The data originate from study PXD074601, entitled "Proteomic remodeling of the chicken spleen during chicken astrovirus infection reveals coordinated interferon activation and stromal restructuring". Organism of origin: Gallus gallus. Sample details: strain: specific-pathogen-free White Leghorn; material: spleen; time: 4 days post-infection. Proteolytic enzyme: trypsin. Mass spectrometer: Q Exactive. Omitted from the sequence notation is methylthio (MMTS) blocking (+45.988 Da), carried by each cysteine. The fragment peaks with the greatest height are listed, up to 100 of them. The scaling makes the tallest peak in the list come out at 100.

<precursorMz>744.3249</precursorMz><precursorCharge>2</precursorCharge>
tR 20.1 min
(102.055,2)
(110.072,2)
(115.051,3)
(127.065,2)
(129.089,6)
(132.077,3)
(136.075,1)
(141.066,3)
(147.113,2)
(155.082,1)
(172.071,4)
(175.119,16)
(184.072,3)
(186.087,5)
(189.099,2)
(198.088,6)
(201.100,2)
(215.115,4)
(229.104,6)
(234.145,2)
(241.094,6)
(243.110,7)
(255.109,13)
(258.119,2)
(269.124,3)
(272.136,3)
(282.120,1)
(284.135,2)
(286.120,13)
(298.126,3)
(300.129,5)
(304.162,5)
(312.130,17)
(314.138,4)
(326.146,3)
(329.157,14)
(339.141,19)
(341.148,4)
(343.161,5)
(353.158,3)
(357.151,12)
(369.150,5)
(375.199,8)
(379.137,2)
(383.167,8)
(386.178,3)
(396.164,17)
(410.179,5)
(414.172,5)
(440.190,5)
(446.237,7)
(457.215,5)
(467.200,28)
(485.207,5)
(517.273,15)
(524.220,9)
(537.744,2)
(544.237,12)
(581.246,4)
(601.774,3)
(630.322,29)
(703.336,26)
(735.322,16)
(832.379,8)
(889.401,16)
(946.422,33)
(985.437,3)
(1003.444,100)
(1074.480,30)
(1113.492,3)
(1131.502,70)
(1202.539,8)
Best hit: GGGGGAGAGGGEGEAAAER 0.99
Modifications: none | Error: -3.0 ppm | Share of listed intensity explained: 73% | Bond coverage: 15 of 18 | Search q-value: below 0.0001 | Protein match: Transcription elongation regulator 1 (TCERG1, A0A8V0YLI3) | Protein positions: 5-23 | Species: Gallus gallus | Measured neutral mass: 1486.635 Da
Fragment ions: 175.119: y1 | 304.162: y2 | 375.199: y3 | 446.237: y4 | 517.273: y5 | 703.336: y7 | 832.379: y8 | 889.401: y9 | 946.422: y10 | 1003.444: y11 | 1074.480: y12 | 537.744: y12(2+) | 1131.502: y13 | 1202.539: y14 | 601.774: y14(2+) | 115.051: b2 | 172.071: b3 | 357.151: b6 | 414.172: b7 | 485.207: b8 | 985.437: y11-H2O | 1113.492: y13-H2O | 339.141: b6-H2O | 396.164: b7-H2O | 467.200: b8-H2O | 524.220: b9-H2O | 581.246: b10-H2O | 329.157: a6 | 386.178: a7 | 457.215: a8 | 735.322: precursor-H2O(2+) | 186.087: int(GGA) | 243.110: int(GGGA) | 343.161: int(EAAA) | 102.055: immonium E